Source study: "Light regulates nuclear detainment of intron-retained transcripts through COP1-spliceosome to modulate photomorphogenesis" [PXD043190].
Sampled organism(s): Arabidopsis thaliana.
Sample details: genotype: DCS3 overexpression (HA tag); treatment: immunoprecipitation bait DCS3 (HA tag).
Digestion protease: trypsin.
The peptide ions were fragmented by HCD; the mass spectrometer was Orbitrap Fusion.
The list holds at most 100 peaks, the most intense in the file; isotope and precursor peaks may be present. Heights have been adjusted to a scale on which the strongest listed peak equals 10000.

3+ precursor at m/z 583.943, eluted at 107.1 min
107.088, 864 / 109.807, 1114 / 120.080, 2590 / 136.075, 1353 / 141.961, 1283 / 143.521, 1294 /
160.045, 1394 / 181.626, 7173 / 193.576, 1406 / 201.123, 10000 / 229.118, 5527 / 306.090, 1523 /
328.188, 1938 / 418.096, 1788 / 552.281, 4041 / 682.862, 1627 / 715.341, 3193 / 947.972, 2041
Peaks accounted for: 120.080 (immonium F) | 136.075 (immonium Y) | 201.123 (a2) | 229.118 (b2) | 328.188 (b3) | 552.281 (y4) | 715.341 (y5)
Proposed sequence: DLVVDMTNFYNQYK
How sure: fairly high
Modified residues: none
Elemental formula: C79H116N18O25S
Calculated monoisotopic mass: 1748.8080 Da
Cleavages seen: 4 of 13
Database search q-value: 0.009
Measured neutral mass: 1748.807 Da